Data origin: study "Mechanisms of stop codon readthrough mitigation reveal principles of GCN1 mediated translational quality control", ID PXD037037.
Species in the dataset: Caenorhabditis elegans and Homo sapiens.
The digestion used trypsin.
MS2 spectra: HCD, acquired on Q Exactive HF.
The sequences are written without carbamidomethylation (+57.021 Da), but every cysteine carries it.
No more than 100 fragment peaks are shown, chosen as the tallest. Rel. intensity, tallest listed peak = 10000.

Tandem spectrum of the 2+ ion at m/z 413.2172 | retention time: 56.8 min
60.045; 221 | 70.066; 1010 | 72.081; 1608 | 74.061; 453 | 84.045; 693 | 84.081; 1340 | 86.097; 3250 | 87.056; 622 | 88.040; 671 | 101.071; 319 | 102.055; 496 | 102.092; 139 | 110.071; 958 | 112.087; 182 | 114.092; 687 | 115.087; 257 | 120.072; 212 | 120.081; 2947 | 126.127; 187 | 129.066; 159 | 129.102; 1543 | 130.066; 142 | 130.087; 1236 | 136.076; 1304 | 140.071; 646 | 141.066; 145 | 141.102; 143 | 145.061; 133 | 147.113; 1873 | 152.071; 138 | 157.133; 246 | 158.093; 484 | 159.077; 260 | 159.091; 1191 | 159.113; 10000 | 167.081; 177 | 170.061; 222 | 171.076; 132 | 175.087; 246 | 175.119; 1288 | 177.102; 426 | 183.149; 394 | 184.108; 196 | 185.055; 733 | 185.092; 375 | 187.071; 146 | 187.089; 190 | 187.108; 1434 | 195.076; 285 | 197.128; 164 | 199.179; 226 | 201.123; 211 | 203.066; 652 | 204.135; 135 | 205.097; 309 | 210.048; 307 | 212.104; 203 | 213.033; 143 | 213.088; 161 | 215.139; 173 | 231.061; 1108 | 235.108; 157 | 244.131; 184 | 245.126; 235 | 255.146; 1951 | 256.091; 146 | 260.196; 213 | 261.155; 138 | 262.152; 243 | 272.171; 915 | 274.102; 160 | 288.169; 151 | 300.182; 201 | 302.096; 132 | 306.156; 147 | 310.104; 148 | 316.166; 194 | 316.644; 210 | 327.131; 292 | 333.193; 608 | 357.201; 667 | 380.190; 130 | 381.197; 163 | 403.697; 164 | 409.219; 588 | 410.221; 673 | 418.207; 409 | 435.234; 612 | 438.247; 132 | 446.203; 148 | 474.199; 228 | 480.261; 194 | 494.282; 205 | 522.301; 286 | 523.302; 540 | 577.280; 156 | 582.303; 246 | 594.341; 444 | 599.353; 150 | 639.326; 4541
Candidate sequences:
1. SVGFYPR (98%)
Mods: none | Chemical formula: C39H56N10O10 | Error: +2.1 ppm | Backbone bonds with an ion: 5 of 6 | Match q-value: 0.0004 | Protein's organism: Caenorhabditis elegans | Observed mass: 824.420 Da
Explained peaks: a1 (60.045); P immonium (70.066); V immonium (72.081); R-NH3 immonium (112.087); F immonium (120.081); Y immonium (136.076); y1-NH3 (158.093); a2 (159.113); y1 (175.119); int(GF-CO) (177.102); b2 (187.108); int(GF) (205.097); b3 (244.131); y2-NH3 (255.146); y2 (272.171); y3-NH3 (418.207); y3 (435.234); y4 (582.303); y5 (639.326)